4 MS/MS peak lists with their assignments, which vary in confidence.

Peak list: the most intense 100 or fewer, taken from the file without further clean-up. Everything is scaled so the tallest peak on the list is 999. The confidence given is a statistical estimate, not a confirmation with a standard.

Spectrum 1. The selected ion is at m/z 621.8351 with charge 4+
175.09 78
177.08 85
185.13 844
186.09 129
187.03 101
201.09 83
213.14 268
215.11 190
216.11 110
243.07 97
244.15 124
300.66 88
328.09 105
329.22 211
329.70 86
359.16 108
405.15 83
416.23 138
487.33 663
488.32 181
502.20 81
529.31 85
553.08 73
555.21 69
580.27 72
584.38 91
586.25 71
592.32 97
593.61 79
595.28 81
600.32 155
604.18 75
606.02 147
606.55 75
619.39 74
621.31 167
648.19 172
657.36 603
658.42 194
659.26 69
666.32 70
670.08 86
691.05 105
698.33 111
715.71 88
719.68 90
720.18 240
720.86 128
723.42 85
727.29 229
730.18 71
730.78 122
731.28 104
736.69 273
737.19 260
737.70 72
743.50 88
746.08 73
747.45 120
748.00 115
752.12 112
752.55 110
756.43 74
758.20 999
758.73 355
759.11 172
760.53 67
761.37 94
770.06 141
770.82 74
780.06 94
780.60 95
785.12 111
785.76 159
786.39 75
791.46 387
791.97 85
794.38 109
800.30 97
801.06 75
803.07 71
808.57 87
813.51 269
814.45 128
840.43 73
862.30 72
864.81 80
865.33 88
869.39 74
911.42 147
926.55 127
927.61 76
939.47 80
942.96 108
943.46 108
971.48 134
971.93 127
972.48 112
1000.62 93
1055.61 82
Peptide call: no reliable match
Precursor neutral mass: 2483.311 Da

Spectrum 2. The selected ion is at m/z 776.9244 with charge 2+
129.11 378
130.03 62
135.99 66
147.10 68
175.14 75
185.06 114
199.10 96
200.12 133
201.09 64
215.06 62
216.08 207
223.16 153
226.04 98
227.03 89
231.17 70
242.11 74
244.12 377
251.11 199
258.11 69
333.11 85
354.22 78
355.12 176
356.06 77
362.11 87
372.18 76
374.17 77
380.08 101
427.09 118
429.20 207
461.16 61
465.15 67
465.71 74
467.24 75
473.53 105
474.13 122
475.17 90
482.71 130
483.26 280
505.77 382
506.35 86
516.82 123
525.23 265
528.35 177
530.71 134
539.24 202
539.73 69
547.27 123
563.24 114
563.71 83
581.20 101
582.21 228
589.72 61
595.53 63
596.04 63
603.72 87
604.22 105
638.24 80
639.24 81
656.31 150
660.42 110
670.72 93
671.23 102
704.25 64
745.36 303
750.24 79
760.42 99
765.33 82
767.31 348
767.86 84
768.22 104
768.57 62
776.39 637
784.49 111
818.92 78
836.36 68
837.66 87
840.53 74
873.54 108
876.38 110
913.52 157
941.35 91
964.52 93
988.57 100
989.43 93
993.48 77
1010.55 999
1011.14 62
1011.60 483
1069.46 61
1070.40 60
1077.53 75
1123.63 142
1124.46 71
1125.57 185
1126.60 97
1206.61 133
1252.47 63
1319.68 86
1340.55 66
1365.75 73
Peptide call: EPQKVANEPSLKGR
Confidence: 40%
Alternative assignments: another sequence or form - 60%
Precursor neutral mass: 1551.834 Da
Marked peaks:
175.14  y1
199.10  a2
215.06  y2-NH3
355.12  b3
465.15  b4-H2O
483.26  b4
582.21  b5
639.24  y6-H2O
750.24  b7-NH3
767.31  b7
767.86  p-H2O++
993.48  b9

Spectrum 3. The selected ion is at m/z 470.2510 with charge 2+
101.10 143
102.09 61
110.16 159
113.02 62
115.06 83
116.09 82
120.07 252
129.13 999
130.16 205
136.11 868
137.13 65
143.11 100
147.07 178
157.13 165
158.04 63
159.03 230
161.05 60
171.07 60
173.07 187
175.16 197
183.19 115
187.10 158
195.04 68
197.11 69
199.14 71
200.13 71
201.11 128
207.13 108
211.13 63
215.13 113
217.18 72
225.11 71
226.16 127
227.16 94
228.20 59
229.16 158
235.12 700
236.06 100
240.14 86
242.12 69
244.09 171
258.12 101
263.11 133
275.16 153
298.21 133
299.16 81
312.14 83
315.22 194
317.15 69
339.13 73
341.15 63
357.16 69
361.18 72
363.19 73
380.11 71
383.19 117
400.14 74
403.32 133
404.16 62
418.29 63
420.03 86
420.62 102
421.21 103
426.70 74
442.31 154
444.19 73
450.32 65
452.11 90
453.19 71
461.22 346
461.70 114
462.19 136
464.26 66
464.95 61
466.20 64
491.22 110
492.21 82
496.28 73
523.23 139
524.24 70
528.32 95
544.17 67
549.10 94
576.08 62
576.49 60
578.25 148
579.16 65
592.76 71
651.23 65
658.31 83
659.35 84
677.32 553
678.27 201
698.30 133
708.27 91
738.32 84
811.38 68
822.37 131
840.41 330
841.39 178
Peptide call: none found
Precursor neutral mass: 938.487 Da

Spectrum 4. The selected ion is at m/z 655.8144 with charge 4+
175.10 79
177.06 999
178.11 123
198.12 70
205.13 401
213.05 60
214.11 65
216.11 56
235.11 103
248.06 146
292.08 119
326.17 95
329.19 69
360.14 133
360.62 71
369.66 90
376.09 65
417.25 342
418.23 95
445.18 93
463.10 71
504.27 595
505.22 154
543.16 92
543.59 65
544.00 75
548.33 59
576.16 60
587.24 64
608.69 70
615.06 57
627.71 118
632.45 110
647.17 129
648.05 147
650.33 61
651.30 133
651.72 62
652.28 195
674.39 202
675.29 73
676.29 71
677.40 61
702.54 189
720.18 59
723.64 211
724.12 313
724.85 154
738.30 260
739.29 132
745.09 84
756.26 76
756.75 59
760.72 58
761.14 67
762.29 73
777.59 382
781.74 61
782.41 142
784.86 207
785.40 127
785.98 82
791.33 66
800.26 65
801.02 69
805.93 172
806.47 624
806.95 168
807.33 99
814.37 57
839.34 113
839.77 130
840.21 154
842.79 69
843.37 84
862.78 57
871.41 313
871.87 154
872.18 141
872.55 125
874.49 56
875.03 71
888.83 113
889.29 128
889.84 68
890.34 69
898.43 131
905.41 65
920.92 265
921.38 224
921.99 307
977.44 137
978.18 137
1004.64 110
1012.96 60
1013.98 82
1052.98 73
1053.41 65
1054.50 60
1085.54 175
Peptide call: GFSC[Carbamidomethyl]GSAIVGGGKRGAFSSVSM[Oxidation]SGGAGR
Confidence: 99%
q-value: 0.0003
Precursor neutral mass: 2619.228 Da
Marked peaks:
175.10  y1
177.06  a2
205.13  b2
214.11  y2-H2O
292.08  b3
326.17  y7++
360.14  y4
369.66  y8++
417.25  y5
418.23  y5 iso1
504.27  y6
505.22  y6 iso1
651.30  y7
652.28  y21+++
724.12  y24+++
738.30  y8
739.29  y8 iso1
762.29  b8-H2O
806.47  y26+++
814.37  y17++
843.37  y18++
871.41  y19++
920.92  y20++
977.44  y21++
1012.96  y22++
1085.54  y24++

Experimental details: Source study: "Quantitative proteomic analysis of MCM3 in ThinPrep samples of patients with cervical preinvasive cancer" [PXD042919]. Origin (species): Homo sapiens. The protease here was trypsin. The fragment scans are low resolution (about ±0.5 m/z).